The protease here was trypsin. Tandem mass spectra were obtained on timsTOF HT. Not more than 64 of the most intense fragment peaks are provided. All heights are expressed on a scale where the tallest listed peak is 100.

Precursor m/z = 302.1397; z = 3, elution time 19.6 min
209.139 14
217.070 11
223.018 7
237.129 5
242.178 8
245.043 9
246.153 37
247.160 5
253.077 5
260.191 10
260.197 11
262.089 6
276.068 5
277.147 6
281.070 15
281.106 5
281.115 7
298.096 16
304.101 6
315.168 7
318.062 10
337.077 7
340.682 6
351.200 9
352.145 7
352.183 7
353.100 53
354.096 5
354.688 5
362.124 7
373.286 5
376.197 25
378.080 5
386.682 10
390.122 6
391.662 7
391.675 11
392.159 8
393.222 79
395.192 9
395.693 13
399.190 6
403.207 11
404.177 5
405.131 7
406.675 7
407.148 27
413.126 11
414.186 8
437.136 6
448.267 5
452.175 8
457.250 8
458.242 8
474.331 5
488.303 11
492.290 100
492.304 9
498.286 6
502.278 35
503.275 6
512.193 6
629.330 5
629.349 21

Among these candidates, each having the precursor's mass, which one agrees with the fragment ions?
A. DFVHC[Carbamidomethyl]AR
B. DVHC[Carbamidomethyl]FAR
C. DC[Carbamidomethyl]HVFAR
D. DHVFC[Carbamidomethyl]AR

C, DC[Carbamidomethyl]HVFAR. Matched b and y ions by option: 2 for A, 4 for B, 8 for C and 2 for D.

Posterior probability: 0.95
Ion assignments: [(246.15, "y2+"), (393.22, "y3+"), (492.29, "y4+"), (629.35, "y5+"), (395.19, "y6++"), (276.07, "b2+"), (413.13, "b3+"), (512.19, "b4+"), (376.20, "y3-NH3+"), (386.68, "y6-NH3++")]